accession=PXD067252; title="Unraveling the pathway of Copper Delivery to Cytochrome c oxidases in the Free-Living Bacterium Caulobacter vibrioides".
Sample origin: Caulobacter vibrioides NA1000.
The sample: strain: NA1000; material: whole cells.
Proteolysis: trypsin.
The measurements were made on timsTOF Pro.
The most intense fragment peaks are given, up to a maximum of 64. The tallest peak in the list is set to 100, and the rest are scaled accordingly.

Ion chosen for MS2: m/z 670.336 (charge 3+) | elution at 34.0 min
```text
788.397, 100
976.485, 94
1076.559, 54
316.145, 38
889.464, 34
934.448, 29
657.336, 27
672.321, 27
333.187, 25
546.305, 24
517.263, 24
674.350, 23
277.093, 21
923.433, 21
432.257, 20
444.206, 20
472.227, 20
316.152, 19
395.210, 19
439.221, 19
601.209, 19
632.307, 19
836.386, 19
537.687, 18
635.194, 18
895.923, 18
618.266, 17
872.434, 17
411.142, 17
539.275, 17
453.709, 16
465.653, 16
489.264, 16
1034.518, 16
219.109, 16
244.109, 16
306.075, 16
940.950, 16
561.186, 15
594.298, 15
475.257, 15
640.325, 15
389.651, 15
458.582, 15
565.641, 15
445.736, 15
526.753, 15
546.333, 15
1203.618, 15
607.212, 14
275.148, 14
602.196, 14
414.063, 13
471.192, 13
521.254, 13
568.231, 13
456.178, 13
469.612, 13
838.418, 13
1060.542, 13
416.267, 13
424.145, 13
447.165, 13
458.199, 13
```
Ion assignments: 788.397 -> y7, 976.485 -> y9, 889.464 -> y8, 934.448 -> b9, 657.336 -> y6-NH3, 672.321 -> b7, 333.187 -> y3, 546.305 -> y5, 674.350 -> y6, 432.257 -> y4, 444.206 -> b5, 316.152 -> SID internal, 872.434 -> y8-NH3, 539.275 -> b6-H2O, 458.199 -> TNQN internal
Best candidate: LAN[Deamidated]GSIDYVVSTNQNVASR
P(correct): 90%
Mods: deamidation on N3; Formula: C84H137N25O32; Explained intensity: 37%; Cleavages seen: 10 of 18; Source protein: TonB-dependent receptor (CCNA_02910, A0A0H3CBS1); Organism: Caulobacter vibrioides; Order not shown by the fragments: L1-S5, I6-D7, Y8-V9, A17-R19